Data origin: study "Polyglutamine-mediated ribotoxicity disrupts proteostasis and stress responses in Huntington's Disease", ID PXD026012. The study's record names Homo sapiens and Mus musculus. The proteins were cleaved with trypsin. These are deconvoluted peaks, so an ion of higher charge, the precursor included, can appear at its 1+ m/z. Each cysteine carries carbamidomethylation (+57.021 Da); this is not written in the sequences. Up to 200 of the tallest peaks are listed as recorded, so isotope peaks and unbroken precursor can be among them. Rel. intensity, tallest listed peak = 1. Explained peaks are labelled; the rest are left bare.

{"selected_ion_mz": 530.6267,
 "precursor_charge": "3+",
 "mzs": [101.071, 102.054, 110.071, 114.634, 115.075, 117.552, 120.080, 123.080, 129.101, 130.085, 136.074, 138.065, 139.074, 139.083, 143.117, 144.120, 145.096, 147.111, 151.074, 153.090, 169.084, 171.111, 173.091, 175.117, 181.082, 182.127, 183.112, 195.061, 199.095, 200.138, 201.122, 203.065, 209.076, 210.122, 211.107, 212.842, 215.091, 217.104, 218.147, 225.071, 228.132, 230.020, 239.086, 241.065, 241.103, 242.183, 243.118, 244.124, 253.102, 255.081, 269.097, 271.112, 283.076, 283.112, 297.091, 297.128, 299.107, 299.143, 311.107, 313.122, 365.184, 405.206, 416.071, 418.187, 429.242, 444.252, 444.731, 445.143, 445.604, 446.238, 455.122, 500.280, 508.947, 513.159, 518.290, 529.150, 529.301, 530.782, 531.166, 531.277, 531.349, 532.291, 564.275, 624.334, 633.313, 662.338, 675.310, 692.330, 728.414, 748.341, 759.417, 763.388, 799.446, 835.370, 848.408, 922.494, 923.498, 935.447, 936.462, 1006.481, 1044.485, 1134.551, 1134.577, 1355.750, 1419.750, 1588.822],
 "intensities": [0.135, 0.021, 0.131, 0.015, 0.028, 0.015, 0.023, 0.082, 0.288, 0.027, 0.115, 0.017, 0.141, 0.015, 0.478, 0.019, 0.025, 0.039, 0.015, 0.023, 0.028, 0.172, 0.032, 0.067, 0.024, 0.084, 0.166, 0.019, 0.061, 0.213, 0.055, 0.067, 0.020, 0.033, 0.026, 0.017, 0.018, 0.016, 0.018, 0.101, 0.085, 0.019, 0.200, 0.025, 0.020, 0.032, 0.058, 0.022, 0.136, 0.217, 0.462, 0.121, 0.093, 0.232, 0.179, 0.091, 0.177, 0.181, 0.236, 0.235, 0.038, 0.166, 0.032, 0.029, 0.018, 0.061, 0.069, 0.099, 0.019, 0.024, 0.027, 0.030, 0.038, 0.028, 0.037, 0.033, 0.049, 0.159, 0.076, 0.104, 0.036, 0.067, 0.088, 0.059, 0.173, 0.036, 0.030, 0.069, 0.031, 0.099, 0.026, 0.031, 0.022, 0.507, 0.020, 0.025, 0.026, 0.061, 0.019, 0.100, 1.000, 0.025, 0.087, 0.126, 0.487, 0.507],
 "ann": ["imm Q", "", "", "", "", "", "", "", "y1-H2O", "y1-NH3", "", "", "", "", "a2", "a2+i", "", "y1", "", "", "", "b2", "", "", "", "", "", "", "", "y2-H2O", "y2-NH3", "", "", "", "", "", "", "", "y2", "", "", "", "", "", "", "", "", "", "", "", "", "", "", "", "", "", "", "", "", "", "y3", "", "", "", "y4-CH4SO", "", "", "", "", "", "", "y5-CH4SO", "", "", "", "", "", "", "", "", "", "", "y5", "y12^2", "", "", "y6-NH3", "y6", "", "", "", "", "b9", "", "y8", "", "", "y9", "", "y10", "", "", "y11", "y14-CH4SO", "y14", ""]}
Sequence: AVTALKASGVQAQM[Oxidation]AK - secure
Molecular formula: C67H120N20O22S
Intensity explained: 25%
Backbone bonds with an ion: 12 of 15